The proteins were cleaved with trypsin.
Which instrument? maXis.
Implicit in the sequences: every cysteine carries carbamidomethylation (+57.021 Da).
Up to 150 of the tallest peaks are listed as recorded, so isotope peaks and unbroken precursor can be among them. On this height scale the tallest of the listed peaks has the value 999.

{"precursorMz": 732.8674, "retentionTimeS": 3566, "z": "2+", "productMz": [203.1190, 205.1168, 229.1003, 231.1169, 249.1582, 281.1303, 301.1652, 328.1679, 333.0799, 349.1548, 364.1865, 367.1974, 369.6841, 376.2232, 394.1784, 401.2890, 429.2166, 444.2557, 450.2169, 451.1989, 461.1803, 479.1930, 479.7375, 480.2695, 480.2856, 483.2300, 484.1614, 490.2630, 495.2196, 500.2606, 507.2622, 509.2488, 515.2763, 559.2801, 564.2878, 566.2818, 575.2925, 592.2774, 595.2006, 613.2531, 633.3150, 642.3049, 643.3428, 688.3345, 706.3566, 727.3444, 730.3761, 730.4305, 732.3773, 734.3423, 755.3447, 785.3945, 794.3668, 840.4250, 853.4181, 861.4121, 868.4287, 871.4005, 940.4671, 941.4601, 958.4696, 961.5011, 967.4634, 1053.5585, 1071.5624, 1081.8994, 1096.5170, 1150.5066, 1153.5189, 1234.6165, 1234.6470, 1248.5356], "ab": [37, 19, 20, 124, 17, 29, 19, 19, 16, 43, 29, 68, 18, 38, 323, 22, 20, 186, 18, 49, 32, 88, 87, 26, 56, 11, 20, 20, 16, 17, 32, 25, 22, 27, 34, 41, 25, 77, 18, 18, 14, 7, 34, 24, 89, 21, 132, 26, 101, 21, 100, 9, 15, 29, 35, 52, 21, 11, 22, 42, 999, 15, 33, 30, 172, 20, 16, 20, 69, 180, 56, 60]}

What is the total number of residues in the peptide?
Residues: 12.

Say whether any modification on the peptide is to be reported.
No, there is none to report.

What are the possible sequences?
- MVYLPMSYLYGK [0.99]

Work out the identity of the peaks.
203.1190 -> a2; 229.1003 -> PM internal; 231.1169 -> b2; 364.1865 -> SYL internal; 367.1974 -> y3; 376.2232 -> VYL internal; 394.1784 -> b3; 429.2166 -> LPMS internal; 479.1930 -> PMSY internal; 479.7375 -> y8++; 480.2856 -> y4; 507.2622 -> b4; 592.2774 -> PMSYL internal; 643.3428 -> y5; 730.3761 -> y6; 755.3447 -> PMSYLY internal; 861.4121 -> y7; 940.4671 -> y8-H2O; 958.4696 -> y8; 1071.5624 -> y9; 1234.6165 -> y10

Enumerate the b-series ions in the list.
b2, b3 and b4.

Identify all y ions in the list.
y3, y4, y5, y6, y7, y8, y9 and y10.

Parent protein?
Beta-amyrin synthase (BAS, B6EXY6), residues 263 to 274; it is shared, with other genes numbering 7.